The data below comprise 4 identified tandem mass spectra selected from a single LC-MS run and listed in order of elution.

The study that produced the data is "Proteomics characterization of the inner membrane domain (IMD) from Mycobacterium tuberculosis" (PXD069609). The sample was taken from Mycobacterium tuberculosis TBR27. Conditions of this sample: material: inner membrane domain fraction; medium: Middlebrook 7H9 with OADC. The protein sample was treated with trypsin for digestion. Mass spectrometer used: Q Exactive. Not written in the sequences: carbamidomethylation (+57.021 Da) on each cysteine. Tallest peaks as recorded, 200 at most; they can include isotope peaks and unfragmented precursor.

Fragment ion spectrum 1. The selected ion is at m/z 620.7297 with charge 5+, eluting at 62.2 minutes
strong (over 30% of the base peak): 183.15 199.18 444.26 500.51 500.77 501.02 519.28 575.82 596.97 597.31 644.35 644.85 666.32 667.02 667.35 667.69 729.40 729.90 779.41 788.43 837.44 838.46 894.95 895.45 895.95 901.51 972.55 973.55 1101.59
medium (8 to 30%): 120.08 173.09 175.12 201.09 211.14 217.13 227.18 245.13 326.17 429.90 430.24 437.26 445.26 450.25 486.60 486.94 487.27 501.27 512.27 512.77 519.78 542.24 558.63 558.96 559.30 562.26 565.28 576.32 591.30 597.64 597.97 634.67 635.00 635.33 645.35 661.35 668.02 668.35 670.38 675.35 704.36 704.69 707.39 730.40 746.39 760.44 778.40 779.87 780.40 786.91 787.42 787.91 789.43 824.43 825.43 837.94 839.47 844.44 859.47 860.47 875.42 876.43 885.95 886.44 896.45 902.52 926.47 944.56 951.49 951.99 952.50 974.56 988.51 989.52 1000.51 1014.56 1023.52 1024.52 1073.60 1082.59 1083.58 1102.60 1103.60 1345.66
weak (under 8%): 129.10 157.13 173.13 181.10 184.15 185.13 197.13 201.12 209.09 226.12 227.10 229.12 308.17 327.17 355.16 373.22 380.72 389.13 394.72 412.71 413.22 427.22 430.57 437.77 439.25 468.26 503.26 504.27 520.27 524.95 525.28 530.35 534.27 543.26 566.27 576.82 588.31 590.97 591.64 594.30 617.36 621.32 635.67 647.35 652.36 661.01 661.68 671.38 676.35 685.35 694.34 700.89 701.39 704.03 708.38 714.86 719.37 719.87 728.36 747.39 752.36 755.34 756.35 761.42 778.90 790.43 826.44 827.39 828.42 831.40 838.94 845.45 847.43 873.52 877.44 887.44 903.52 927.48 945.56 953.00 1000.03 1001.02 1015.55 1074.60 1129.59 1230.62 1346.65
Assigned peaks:
| m/z | ion |
|---|---|
| 175.12 | y1 |
| 373.22 | y3 |
| 444.26 | y4 |
| 824.43 | y8 |
| 412.71 | y8²⁺ |
| 519.28 | y10²⁺ |
| 575.82 | y11²⁺ |
| 644.35 | y12²⁺ |
| 429.90 | y12³⁺ |
| 700.89 | y13²⁺ |
| 729.40 | y14²⁺ |
| 486.60 | y14³⁺ |
| 786.91 | y15²⁺ |
| 524.95 | y15³⁺ |
| 837.44 | y16²⁺ |
| 558.63 | y16³⁺ |
| 894.95 | y17²⁺ |
| 596.97 | y17³⁺ |
| 951.49 | y18²⁺ |
| 634.67 | y18³⁺ |
| 1000.03 | y19²⁺ |
| 667.02 | y19³⁺ |
| 227.18 | b2 |
| 530.35 | b4 |
| 788.43 | b6 |
| 394.72 | b6²⁺ |
| 901.51 | b7 |
| 972.55 | b8 |
| 1101.59 | b9 |
| 778.40 | y15-NH3²⁺ |
| 885.95 | y17-H2O²⁺ |
| 1083.58 | b9-H2O |
| 1023.52 | b18-NH3²⁺ |
| 199.18 | a2 |
| 760.44 | a6 |
| 873.52 | a7 |
| 944.56 | a8 |
| 1073.60 | a9 |
| 157.13 | int. LA-CO |
| 173.09 | int. AE-CO |
| 183.15 | int. PL-CO |
| 185.13 | int. LA |
| 201.09 | int. AE |
| 201.12 | int. LD-CO |
| 209.09 | int. EP-H2O |
| 211.14 | int. PL |
| 227.10 | int. EP |
| 229.12 | int. LD |
| 308.17 | int. GLH |
| 326.17 | int. PLD |
| 355.16 | int. PADA |
| 389.13 | int. DTDG |
| 427.22 | int. PLDT |
| 542.24 | int. PLDTD |
| 562.26 | int. FREE |
| 120.08 | imm. F |
| 184.15 | int. PL-CO iso1 |
| 327.17 | int. PLD iso1 |
| 413.22 | y8²⁺ iso1 |
| 430.24 | y12³⁺ iso1 |
| 430.57 | y12³⁺ iso2 |
| 445.26 | y4 iso1 |
| 486.94 | y14³⁺ iso1 |
| 487.27 | y14³⁺ iso2 |
| 519.78 | y10²⁺ iso1 |
| 520.27 | y10²⁺ iso2 |
| 525.28 | y15³⁺ iso1 |
| 558.96 | y16³⁺ iso1 |
| 559.30 | y16³⁺ iso2 |
| 576.32 | y11²⁺ iso1 |
| 576.82 | y11²⁺ iso2 |
| 597.31 | y17³⁺ iso1 |
| 597.64 | y17³⁺ iso2 |
| 597.97 | y17³⁺ iso3 |
| 635.00 | y18³⁺ iso1 |
| 635.33 | y18³⁺ iso2 |
| 635.67 | y18³⁺ iso3 |
| 644.85 | y12²⁺ iso1 |
| 645.35 | y12²⁺ iso2 |
| 667.35 | y19³⁺ iso1 |
| 667.69 | y19³⁺ iso2 |
| 668.02 | y19³⁺ iso3 |
| 701.39 | y13²⁺ iso1 |
| 729.90 | y14²⁺ iso1 |
| 730.40 | y14²⁺ iso2 |
| 778.90 | y15-NH3²⁺ iso1 |
| 787.42 | y15²⁺ iso1 |
| 787.91 | y15²⁺ iso2 |
| 789.43 | b6 iso1 |
| 790.43 | b6 iso2 |
| 825.43 | y8 iso1 |
| 826.44 | y8 iso2 |
| 837.94 | y16²⁺ iso1 |
| 886.44 | y17-H2O²⁺ iso1 |
| 895.45 | y17²⁺ iso1 |
| 895.95 | y17²⁺ iso2 |
| 896.45 | y17²⁺ iso3 |
| 902.52 | b7 iso1 |
| 903.52 | b7 iso2 |
| 945.56 | a8 iso1 |
| 951.99 | y18²⁺ iso1 |
| 952.50 | y18²⁺ iso2 |
| 953.00 | y18²⁺ iso3 |
| 973.55 | b8 iso1 |
| 974.56 | b8 iso2 |
| 1074.60 | a9 iso1 |
| 1102.60 | b9 iso1 |
| 1103.60 | b9 iso2 |
Plausible peptides: {"LLFREELAEPLDTDGLHLGRPPADAPTR": "99%"}
Modified residues: none | Matched intensity: 70% | Backbone bonds with an ion: 19 of 27 | Protein: Esterase/beta-lactamase LipL (lipL, P71778)

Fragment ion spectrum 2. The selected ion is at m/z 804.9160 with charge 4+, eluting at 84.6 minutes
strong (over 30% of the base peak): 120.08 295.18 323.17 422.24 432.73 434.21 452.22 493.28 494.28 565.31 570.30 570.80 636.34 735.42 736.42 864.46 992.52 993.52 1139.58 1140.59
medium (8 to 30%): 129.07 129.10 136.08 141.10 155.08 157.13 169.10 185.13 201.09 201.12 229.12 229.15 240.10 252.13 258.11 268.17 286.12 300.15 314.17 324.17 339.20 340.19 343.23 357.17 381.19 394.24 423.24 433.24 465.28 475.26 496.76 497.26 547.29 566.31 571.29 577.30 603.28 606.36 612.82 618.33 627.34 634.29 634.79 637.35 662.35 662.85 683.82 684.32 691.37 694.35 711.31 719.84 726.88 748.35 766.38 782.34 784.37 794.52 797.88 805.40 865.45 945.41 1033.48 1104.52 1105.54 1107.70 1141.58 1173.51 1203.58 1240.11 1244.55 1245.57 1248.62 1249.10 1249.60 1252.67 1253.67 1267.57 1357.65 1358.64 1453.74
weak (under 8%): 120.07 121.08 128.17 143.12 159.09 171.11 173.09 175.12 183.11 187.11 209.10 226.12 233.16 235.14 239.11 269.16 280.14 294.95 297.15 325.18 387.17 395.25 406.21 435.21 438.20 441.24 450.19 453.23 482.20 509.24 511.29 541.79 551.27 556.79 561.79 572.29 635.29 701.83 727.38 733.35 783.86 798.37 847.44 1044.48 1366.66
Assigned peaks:
| m/z | ion |
|---|---|
| 229.15 | y2 |
| 280.14 | b3 |
| 381.19 | b4 |
| 452.22 | b5 |
| 565.31 | b6 |
| 636.34 | b7 |
| 735.42 | b8 |
| 864.46 | b9 |
| 432.73 | b9²⁺ |
| 992.52 | b10 |
| 496.76 | b10²⁺ |
| 1139.58 | b11 |
| 570.30 | b11²⁺ |
| 1252.67 | b12 |
| 662.35 | b13²⁺ |
| 726.88 | b14²⁺ |
| 1248.62 | b24²⁺ |
| 434.21 | b5-H2O |
| 547.29 | b6-H2O |
| 618.33 | b7-H2O |
| 561.79 | b11-NH3²⁺ |
| 1240.11 | b24-NH3²⁺ |
| 129.07 | int. AG |
| 141.10 | int. PA-CO |
| 143.12 | int. AV-CO |
| 155.08 | int. PG |
| 157.13 | int. AI-CO |
| 169.10 | int. PA |
| 171.11 | int. AV |
| 173.09 | int. TA |
| 185.13 | int. AI |
| 201.09 | int. AE |
| 201.12 | int. VE-CO |
| 209.10 | int. AH |
| 226.12 | int. GPA |
| 229.12 | int. VE |
| 239.11 | int. HT |
| 240.10 | int. EQ-H2O |
| 252.13 | int. PGP |
| 258.11 | int. EQ |
| 268.17 | int. PAV |
| 300.15 | int. AVE |
| 314.17 | int. LAE |
| 323.17 | int. PGPA |
| 325.18 | int. GPAV |
| 339.20 | int. PAVA |
| 357.17 | int. VEQ |
| 422.24 | int. PGPAV |
| 423.24 | int. HTAI |
| 438.20 | int. ATQH |
| 493.28 | int. PGPAVA |
| 120.08 | imm. F |
| 136.08 | imm. Y |
| 121.08 | imm. F iso1 |
| 324.17 | int. PGPA iso1 |
| 433.24 | b9²⁺ iso1 |
| 435.21 | b5-H2O iso1 |
| 453.23 | b5 iso1 |
| 494.28 | int. PGPAVA iso1 |
| 497.26 | b10²⁺ iso1 |
| 566.31 | b6 iso1 |
| 570.80 | b11²⁺ iso1 |
| 571.29 | b11²⁺ iso2 |
| 637.35 | b7 iso1 |
| 727.38 | b14²⁺ iso1 |
| 736.42 | b8 iso1 |
| 993.52 | b10 iso1 |
| 1140.59 | b11 iso1 |
| 1141.58 | b11 iso2 |
| 1249.10 | b24²⁺ iso1 |
| 1249.60 | b24²⁺ iso2 |
| 1253.67 | b12 iso1 |
Plausible peptides: {"AAHTAIAVEQFLAEVYATQHAGSEPGPAVAIP": "90%"}
Modified residues: none | Matched intensity: 71% | Backbone bonds with an ion: 14 of 31 | Protein: Probable carboxylic ester hydrolase LipM (lipM, Q50681)

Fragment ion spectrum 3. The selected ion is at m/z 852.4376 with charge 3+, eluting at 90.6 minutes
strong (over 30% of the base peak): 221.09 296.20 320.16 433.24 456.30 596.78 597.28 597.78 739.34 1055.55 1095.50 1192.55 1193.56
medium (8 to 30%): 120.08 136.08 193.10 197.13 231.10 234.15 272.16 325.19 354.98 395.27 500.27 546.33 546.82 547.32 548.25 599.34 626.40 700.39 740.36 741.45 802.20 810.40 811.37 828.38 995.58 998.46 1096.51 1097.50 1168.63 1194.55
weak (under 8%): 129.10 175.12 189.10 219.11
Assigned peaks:
| m/z | ion |
|---|---|
| 234.15 | y2 |
| 739.34 | y6 |
| 1095.50 | y10 |
| 548.25 | y10²⁺ |
| 1192.55 | y11 |
| 596.78 | y11²⁺ |
| 221.09 | b2 |
| 320.16 | b3 |
| 433.24 | b4 |
| 546.33 | b5 |
| 129.10 | y1-H2O |
| 193.10 | a2 |
| 219.11 | int. AF |
| 272.16 | int. SLA |
| 120.08 | imm. F |
| 136.08 | imm. Y |
| 597.28 | y11²⁺ iso1 |
| 597.78 | y11²⁺ iso2 |
| 740.36 | y6 iso1 |
| 1096.51 | y10 iso1 |
| 1097.50 | y10 iso2 |
| 1193.56 | y11 iso1 |
| 1194.55 | y11 iso2 |
Plausible peptides: {"GYVLIVSSLAAFAAPPGMAPYNMSK": "90%"}
Modified residues: none | Matched intensity: 68% | Backbone bonds with an ion: 8 of 24

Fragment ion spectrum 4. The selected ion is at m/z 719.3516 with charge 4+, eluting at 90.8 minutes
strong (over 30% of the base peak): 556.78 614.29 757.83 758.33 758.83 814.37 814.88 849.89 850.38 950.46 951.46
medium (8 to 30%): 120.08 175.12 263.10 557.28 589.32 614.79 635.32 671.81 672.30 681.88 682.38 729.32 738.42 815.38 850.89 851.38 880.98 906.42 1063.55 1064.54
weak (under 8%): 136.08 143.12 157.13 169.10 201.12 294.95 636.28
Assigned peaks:
| m/z | ion |
|---|---|
| 175.12 | y1 |
| 635.32 | y5 |
| 556.78 | y9²⁺ |
| 614.29 | y10²⁺ |
| 671.81 | y11²⁺ |
| 729.32 | y12²⁺ |
| 757.83 | y13²⁺ |
| 814.37 | y14²⁺ |
| 849.89 | y15²⁺ |
| 906.42 | y16²⁺ |
| 950.46 | b9 |
| 1063.55 | b10 |
| 169.10 | int. PA |
| 263.10 | int. FD |
| 120.08 | imm. F |
| 136.08 | imm. Y |
| 557.28 | y9²⁺ iso1 |
| 614.79 | y10²⁺ iso1 |
| 672.30 | y11²⁺ iso1 |
| 758.33 | y13²⁺ iso1 |
| 758.83 | y13²⁺ iso2 |
| 814.88 | y14²⁺ iso1 |
| 815.38 | y14²⁺ iso2 |
| 850.38 | y15²⁺ iso1 |
| 850.89 | y15²⁺ iso2 |
| 851.38 | y15²⁺ iso3 |
| 951.46 | b9 iso1 |
| 1064.54 | b10 iso1 |
Plausible peptides: {"TPASFIAFDLLALGDDDYTGRPFSER": "90%"}
Modified residues: none | Matched intensity: 87% | Backbone bonds with an ion: 11 of 25 | Protein: DNA ligase C (ligC, L0TDE1)